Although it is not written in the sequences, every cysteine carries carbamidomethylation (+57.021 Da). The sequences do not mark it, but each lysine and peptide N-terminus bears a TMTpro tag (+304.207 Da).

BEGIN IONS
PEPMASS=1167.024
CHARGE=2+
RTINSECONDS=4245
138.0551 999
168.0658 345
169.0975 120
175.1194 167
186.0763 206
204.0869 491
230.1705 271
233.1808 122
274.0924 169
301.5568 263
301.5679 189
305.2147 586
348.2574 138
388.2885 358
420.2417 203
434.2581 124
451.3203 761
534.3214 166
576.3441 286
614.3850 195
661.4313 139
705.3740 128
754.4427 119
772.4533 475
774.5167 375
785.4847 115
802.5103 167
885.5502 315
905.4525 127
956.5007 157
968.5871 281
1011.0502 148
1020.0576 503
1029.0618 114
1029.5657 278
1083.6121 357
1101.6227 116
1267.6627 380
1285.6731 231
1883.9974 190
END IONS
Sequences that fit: {"DRLIT[Phospho]T[Phospho]DS[Phospho]DGTYK": "probable, 95%"}
Molecular formula: C78[13C]14H154N19[15N]4O40P3 | Intensity explained: 36% | Bond coverage: 6 of 12 | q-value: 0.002 | Observed mass: 2332.033 Da | Residues whose order the peaks leave open: T5-D9, G10-T11
Fragment ions:
y1	451.3203
y2	614.3850
y4	772.4533
b1	420.2417
b2	576.3441
b4	802.5103
y4-H2O	754.4427
y6-H3PO4	956.5007
b4-NH3	785.4847
b5-H3PO4	885.5502
a3	661.4313
a4	774.5167
cleaved tag	305.2147

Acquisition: This sample is of Mus musculus origin. Sample conditions: material: brain. The peptides come from proteins digested with trypsin. Instrument: Q Exactive HF; fragmentation: HCD.